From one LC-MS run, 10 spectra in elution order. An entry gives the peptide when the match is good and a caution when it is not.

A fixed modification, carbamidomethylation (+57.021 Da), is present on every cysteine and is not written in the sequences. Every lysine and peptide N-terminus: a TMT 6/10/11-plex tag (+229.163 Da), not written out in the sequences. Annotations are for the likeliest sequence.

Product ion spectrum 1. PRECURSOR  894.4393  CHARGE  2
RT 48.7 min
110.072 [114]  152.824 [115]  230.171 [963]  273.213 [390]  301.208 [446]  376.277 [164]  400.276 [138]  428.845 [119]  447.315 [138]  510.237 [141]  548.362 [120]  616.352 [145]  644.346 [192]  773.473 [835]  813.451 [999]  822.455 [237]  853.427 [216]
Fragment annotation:
376.277,y_1+
447.315,y_2+
548.362,y_3+
773.473,y_5+
301.208,b_1+
400.276,b_2+
644.346,b_4+
273.213,a_1+
616.352,a_4+
230.171,intact tag
Plausible peptides:
1) AVEDM[Oxidation]GS[Phospho]PQTAK (99%)
Molecular formula: C66[13C]8H125N16[15N]2O28PS

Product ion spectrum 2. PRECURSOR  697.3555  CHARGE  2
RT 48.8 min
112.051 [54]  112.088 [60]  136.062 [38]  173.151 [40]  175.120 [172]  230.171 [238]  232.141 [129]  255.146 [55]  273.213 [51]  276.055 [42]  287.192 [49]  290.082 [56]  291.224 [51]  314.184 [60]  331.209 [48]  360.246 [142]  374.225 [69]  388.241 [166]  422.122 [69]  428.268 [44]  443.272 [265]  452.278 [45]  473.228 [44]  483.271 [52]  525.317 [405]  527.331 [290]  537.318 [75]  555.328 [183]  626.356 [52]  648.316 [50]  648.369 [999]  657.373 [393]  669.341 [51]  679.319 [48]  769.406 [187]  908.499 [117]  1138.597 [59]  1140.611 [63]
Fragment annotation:
175.120,y_1+
232.141,y_2+
331.209,y_3+
527.331,y_5+
287.192,b_1+
388.241,b_2+
314.184,y_3-NH3+
908.499,y_9-H3PO4+
769.406,b_6-H3PO4+
360.246,a_2+
648.369,precursor-H3PO4++
112.088,imm R-NH3
230.171,intact tag
Plausible peptides:
1) GTPSQS[Phospho]PVVGR (85%)
2) GTPS[Phospho]QSPVVGR (15%)
Molecular formula: C53[13C]4H98N16[15N]O21P

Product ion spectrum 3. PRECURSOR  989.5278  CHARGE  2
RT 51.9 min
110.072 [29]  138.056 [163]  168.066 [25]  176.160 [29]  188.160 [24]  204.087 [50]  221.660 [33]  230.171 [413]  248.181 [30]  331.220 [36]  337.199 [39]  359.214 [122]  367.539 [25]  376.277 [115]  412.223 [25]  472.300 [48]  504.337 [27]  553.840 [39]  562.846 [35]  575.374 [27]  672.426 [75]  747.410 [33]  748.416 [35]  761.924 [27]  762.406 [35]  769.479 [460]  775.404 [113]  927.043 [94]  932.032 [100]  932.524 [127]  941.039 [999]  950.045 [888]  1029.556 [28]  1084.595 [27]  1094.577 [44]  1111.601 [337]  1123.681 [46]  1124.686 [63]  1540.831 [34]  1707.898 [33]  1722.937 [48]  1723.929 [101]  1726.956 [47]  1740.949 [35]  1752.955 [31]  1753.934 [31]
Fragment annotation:
376.277,y_1+
504.337,y_2+
575.374,y_3+
672.426,y_4+
769.479,y_5+
359.214,b_1+
472.300,b_2+
775.404,b_5+
1111.601,b_8-H3PO4+
331.220,a_1+
747.410,a_5+
230.171,intact tag
Plausible peptides:
1) ELSSEPRT[Phospho]PPAQK (75%)
2) ELS[Phospho]SEPRTPPAQK (15%)
3) ELSS[Phospho]EPRTPPAQK (10%)

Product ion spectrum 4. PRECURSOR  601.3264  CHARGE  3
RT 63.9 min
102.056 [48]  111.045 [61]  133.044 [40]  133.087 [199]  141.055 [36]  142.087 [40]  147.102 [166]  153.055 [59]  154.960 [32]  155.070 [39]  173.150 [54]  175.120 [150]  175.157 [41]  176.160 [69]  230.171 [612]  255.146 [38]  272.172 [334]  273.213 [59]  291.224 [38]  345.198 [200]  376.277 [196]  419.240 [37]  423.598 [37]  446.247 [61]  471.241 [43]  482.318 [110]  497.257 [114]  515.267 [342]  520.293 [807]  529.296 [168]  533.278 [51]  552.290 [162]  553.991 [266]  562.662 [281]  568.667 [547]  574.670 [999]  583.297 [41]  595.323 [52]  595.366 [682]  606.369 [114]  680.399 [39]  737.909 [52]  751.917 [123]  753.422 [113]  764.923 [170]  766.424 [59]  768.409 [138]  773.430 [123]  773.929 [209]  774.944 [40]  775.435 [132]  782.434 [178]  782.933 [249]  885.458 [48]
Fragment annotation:
376.277,y_1+
606.369,y_3+
482.318,y_4++
595.366,y_6++
345.198,b_1+
446.247,b_2+
680.399,y_8-H3PO4++
515.267,b_3-H3PO4+
568.667,precursor-H3PO4+++
595.323,precursor-H2O+++
102.056,imm E
230.171,intact tag
Plausible peptides:
1) DTS[Phospho]PEKTEK (99%)
Molecular formula: C66[13C]12H132N14[15N]3O28P

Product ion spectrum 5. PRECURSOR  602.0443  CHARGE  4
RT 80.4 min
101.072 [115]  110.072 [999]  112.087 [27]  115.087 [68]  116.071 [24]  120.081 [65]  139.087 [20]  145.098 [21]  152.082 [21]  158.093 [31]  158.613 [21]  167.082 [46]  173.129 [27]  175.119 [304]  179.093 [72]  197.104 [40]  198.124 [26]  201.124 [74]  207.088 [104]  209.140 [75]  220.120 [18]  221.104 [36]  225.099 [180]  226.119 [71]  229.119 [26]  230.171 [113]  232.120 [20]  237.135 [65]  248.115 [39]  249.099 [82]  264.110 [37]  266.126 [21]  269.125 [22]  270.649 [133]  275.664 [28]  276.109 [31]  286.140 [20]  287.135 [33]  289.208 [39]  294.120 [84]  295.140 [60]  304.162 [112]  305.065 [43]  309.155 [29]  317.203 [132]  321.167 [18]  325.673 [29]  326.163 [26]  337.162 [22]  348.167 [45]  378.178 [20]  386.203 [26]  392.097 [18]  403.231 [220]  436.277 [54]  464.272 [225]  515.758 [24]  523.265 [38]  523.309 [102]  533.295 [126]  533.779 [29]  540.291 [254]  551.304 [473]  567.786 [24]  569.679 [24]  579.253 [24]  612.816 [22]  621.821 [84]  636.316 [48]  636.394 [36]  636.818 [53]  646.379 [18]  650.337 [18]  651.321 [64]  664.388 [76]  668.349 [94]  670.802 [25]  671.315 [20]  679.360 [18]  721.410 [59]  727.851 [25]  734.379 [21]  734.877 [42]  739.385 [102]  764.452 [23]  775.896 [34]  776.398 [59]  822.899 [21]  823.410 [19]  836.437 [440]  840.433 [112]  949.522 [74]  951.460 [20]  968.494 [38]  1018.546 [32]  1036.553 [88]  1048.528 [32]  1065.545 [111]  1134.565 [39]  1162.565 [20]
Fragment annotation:
175.119,y_1+
304.162,y_2+
403.231,y_3+
540.291,y_4+
270.649,y_4++
668.349,y_5+
739.385,y_6+
840.433,y_7+
968.494,y_8+
1065.545,y_9+
317.203,b_1+
464.272,b_2+
551.304,b_3+
664.388,b_4+
721.410,b_5+
836.437,b_6+
949.522,b_7+
1036.553,b_8+
158.093,y_1-NH3+
287.135,y_2-NH3+
386.203,y_3-NH3+
523.265,y_4-NH3+
650.337,y_5-H2O+
651.321,y_5-NH3+
325.673,y_5-H2O++
326.163,y_5-NH3++
823.410,y_7-NH3+
951.460,y_8-NH3+
1048.528,y_9-NH3+
1134.565,y_10-H3PO4+
567.786,y_10-H3PO4++
636.316,y_11-H3PO4++
533.295,b_3-H2O+
646.379,b_4-H2O+
1018.546,b_8-H2O+
621.821,b_10-H3PO4++
734.379,b_12-H3PO4++
289.208,a_1+
436.277,a_2+
523.309,a_3+
636.394,a_4+
173.129,internal SL-CO
197.104,internal SH-CO
198.124,internal PQ-CO
201.124,internal SL
207.088,internal SH-H2O
209.140,internal HV-CO
225.099,internal SH
226.119,internal PQ
229.119,internal DL
237.135,internal HV
266.126,internal QH
286.140,internal LGD
305.065,internal HS[Phospho]
337.162,internal AQH
392.097,internal SHS[Phospho]
101.072,imm Q
110.072,imm H
112.087,imm R-NH3
120.081,imm F
230.171,intact tag
636.818,y_11-H3PO4++ isotope
Plausible peptides:
1) SFSLGDLSHS[Phospho]PQTAQHVER (99%)
Molecular formula: C97[13C]4H159N29[15N]O36P

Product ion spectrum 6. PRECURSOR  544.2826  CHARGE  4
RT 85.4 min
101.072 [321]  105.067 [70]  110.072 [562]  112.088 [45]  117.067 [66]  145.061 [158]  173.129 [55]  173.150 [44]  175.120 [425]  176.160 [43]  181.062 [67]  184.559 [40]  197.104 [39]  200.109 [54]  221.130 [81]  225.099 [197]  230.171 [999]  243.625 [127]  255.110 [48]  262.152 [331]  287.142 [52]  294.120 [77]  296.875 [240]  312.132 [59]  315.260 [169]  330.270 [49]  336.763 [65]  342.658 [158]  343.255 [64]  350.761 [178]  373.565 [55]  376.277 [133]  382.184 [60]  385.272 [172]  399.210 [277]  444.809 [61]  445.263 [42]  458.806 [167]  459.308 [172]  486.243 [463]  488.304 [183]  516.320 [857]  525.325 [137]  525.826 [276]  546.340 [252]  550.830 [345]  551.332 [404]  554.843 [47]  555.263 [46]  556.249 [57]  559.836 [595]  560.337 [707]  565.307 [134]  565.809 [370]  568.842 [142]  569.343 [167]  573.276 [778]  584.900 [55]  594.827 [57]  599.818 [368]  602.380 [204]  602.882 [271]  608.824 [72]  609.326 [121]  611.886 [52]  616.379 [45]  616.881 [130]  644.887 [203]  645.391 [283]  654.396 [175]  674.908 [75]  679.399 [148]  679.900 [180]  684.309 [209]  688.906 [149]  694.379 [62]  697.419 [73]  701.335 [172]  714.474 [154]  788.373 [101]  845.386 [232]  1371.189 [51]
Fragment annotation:
175.120,y_1+
262.152,y_2+
399.210,y_3+
200.109,y_3++
486.243,y_4+
243.625,y_4++
573.276,y_5+
287.142,y_5++
701.335,y_6+
788.373,y_7+
845.386,y_8+
343.255,b_1+
350.761,b_2++
565.307,b_5++
608.824,b_6++
382.184,y_3-NH3+
555.263,y_5-H2O+
556.249,y_5-NH3+
684.309,y_6-NH3+
342.658,y_6-NH3++
385.272,b_3-H3PO4++
458.806,b_4-H3PO4++
516.320,b_5-H3PO4++
559.836,b_6-H3PO4++
599.818,b_6-H2O++
616.379,b_7-H3PO4++
644.887,b_8-H3PO4++
315.260,a_1+
117.067,internal GS-CO
145.061,internal GS
197.104,internal SH-CO
225.099,internal SH
294.120,internal SSH-H2O
312.132,internal SSH
101.072,imm Q
110.072,imm H
112.088,imm R-NH3
230.171,intact tag
459.308,b_4-H3PO4++ isotope
560.337,b_6-H3PO4++ isotope
645.391,b_8-H3PO4++ isotope
Plausible peptides:
1) IKS[Phospho]FDSLGSQSSHSR (98%)
Molecular formula: C84[13C]8H151N24[15N]2O32P

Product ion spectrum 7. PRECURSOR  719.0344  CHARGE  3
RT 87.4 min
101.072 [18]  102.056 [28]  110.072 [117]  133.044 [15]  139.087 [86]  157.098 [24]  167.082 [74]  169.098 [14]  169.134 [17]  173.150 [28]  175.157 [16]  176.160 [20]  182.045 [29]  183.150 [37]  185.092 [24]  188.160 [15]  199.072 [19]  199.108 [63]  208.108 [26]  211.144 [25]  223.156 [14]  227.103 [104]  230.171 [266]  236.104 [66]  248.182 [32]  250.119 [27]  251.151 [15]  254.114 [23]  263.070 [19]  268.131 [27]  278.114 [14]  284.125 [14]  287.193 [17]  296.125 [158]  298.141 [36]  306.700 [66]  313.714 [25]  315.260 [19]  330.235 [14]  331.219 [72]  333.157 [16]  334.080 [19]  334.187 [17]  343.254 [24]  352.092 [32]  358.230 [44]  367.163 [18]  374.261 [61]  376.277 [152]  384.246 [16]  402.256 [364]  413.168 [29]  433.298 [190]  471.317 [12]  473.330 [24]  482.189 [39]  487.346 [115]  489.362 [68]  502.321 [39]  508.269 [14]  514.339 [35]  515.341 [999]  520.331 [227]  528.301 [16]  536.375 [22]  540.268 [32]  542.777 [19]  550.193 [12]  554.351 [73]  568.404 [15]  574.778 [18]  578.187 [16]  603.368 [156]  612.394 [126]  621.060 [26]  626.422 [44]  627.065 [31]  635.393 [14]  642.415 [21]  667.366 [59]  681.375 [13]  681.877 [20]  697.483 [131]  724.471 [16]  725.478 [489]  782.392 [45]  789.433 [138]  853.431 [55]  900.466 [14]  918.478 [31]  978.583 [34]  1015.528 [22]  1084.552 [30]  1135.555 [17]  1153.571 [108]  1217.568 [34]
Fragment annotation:
376.277,y_1+
433.298,y_2+
520.331,y_3+
667.366,y_4+
334.187,y_4++
782.392,y_5+
853.431,y_6+
540.268,y_8++
331.219,b_1+
402.256,b_2+
515.341,b_3+
612.394,b_4+
725.478,b_5+
502.321,y_3-H2O+
603.368,y_4-CH4SO+
789.433,y_6-CH4SO+
918.478,y_7-CH4SO+
1015.528,y_8-CH4SO+
508.269,y_8-CH4SO++
574.778,y_9-H3PO4++
384.246,b_2-H2O+
978.583,b_8-H3PO4+
374.261,a_2+
487.346,a_3+
697.483,a_5+
157.098,internal PS-CO
167.082,internal PS-H2O
183.150,internal IP-CO
185.092,internal PS
199.108,internal PE-CO
211.144,internal IP
227.103,internal PE
263.070,internal DM[Oxidation]
298.141,internal PEA
334.080,internal PSS[Phospho]-H2O
352.092,internal PSS[Phospho]
413.168,internal PEAD
578.187,internal PSS[Phospho]PE
102.056,imm E
230.171,intact tag
Plausible peptides:
1) TAIPLPSS[Phospho]PEADM[Oxidation]SGK (95%)
2) TAIPLPS[Phospho]SPEADM[Oxidation]SGK (5%)
Molecular formula: C84[13C]8H154N19[15N]2O33PS

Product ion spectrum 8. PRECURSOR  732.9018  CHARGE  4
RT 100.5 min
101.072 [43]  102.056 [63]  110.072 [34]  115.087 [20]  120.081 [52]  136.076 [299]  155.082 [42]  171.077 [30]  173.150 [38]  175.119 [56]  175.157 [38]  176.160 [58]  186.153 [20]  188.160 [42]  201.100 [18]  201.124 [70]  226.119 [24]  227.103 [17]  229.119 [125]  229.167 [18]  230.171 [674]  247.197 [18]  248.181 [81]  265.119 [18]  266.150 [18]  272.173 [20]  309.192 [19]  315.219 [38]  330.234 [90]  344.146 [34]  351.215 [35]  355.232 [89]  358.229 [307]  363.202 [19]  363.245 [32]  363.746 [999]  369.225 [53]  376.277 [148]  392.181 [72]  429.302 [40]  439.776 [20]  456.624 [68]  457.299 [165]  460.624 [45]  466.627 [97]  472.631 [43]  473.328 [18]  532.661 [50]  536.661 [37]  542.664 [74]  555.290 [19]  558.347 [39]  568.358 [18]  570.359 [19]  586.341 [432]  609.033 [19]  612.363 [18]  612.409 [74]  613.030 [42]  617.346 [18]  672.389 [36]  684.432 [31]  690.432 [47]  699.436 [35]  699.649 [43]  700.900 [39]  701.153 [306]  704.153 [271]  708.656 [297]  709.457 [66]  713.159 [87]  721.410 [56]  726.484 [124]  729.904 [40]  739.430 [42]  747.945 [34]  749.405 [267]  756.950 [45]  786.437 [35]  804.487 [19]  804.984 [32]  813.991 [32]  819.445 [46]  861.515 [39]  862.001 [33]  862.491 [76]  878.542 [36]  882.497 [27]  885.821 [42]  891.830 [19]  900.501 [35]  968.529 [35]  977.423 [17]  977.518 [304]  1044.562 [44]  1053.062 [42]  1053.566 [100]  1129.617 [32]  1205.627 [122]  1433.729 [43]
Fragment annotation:
376.277,y_1+
315.219,y_3++
726.484,y_4+
363.746,y_4++
358.229,b_1+
457.299,b_2+
586.341,b_3+
749.405,b_4+
862.491,b_5+
977.518,b_6+
1205.627,b_8+
1433.729,b_10+
612.409,y_3-NH3+
709.457,y_4-NH3+
355.232,y_4-NH3++
699.436,y_9-H3PO4++
756.950,y_10-H3PO4++
1053.062,b_15-H3PO4++
330.234,a_1+
429.302,a_2+
558.347,a_3+
721.410,a_4+
201.124,internal VE-CO
229.119,internal VE
344.146,internal DLD
351.215,internal PPR
392.181,internal VEY
617.346,internal DSGK
101.072,imm Q
102.056,imm E
136.076,imm Y
230.171,intact tag
1053.566,b_15-H3PO4++ isotope
Plausible peptides:
1) QVEYLDLDLDSGKST[Phospho]PPRK (45%)
2) QVEYLDLDLDS[Phospho]GKSTPPRK (35%)
3) QVEYLDLDLDSGKS[Phospho]TPPRK (15%)

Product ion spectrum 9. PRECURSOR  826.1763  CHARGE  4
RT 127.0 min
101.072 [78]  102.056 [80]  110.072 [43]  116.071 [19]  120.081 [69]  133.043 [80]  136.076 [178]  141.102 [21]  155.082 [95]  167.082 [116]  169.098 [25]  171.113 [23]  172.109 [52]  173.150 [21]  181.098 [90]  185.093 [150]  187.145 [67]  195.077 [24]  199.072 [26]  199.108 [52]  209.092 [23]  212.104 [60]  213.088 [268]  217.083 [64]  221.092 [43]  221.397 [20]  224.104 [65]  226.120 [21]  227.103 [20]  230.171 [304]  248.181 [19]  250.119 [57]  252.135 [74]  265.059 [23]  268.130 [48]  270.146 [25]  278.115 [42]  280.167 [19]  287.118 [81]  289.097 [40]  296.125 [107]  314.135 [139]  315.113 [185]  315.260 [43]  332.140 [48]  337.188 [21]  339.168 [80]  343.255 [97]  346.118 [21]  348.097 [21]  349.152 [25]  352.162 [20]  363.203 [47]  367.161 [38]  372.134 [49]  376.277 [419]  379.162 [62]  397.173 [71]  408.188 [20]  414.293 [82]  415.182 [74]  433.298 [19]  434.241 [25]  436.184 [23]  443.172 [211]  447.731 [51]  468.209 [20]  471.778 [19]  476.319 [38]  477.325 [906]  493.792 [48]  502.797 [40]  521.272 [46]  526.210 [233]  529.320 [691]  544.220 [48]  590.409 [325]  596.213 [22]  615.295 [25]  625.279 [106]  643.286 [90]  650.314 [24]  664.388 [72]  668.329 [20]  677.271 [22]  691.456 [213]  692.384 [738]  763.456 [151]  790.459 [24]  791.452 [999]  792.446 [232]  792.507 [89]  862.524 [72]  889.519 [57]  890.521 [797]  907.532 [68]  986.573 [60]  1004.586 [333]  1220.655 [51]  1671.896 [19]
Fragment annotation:
376.277,y_1+
477.325,y_2+
590.409,y_3+
691.456,y_4+
792.507,y_5+
907.532,y_6+
1004.586,y_7+
502.797,y_7++
1220.655,y_9+
343.255,b_1+
414.293,b_2+
529.320,b_3+
692.384,b_4+
791.452,b_5+
890.521,b_6+
889.519,y_6-H2O+
986.573,y_7-H2O+
493.792,y_7-H2O++
1671.896,y_14-H3PO4+
315.260,a_1+
664.388,a_4+
763.456,a_5+
862.524,a_6+
155.082,internal PG
171.113,internal PT-CO
181.098,internal PT-H2O
185.093,internal PD-CO
199.072,internal SE-H2O
199.108,internal PT
209.092,internal EP-H2O
213.088,internal PD
217.083,internal SE
227.103,internal EP
252.135,internal PTA-H2O
265.059,internal S[Phospho]P
270.146,internal PTA
289.097,internal CQ
296.125,internal SEP-H2O
314.135,internal SEP
315.113,internal PGC
346.118,internal GCQ
415.182,internal PDTT
443.172,internal PGCQ
544.220,internal PGCQT
643.286,internal PGCQTV
101.072,imm Q
102.056,imm E
133.043,imm C(cam)
136.076,imm Y
230.171,intact tag
Plausible peptides:
1) LADYVVPGCQTVLS[Phospho]PTASEPDTTLTK (75%)
2) LADYVVPGCQT[Phospho]VLSPTASEPDTTLTK (10%)
3) LADYVVPGCQTVLSPT[Phospho]ASEPDTTLTK (10%)

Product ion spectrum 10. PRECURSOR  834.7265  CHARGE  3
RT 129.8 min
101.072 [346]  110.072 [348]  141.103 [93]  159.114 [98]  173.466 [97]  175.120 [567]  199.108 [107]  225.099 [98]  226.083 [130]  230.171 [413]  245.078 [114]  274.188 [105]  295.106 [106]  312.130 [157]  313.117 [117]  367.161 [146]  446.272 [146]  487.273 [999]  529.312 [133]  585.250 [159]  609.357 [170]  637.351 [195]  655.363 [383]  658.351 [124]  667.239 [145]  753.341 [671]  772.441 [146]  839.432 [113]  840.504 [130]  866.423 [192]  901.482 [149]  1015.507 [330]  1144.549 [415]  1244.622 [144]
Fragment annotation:
175.120,y_1+
274.188,y_2+
446.272,y_4+
585.250,b_3+
753.341,b_5+
866.423,b_6+
529.312,y_5-CH4SO+
658.351,y_6-CH4SO+
1015.507,y_9-CH4SO+
1144.549,y_10-CH4SO+
487.273,b_3-H3PO4+
655.363,b_5-H3PO4+
245.078,internal ED
101.072,imm Q
230.171,intact tag
Plausible peptides:
1) TSS[Phospho]PAIQNSVEDELEM[Oxidation]ATVR (55%)
2) TS[Phospho]SPAIQNSVEDELEM[Oxidation]ATVR (25%)
3) T[Phospho]SSPAIQNSVEDELEM[Oxidation]ATVR (10%)

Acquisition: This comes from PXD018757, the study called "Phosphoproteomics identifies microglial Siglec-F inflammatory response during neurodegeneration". Origin (species): Mus musculus. Enzyme used for proteolysis: trypsin. The data were collected using HCD fragmentation.